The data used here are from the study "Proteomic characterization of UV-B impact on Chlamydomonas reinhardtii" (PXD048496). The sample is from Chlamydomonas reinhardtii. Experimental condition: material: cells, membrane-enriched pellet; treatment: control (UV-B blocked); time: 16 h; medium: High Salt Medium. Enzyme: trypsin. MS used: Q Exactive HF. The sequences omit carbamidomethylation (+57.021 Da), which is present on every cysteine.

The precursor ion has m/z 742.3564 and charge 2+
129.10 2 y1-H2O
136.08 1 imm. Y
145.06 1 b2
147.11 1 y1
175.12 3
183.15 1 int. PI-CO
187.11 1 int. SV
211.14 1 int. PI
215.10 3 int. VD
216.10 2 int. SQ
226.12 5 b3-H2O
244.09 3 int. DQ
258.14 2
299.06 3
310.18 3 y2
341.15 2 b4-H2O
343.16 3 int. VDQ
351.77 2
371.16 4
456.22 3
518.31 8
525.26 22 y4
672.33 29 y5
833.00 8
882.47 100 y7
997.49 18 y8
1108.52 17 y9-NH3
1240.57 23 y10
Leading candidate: GSVDQDPIFSQYK 0.99
Calculated monoisotopic mass: 1482.6991 Da
Intensity explained: 88%
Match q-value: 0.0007
Termini: one end was not made by the enzyme
Stretches of unproven order: G1-S2, D4-Q5, P7-I8, S10-Q11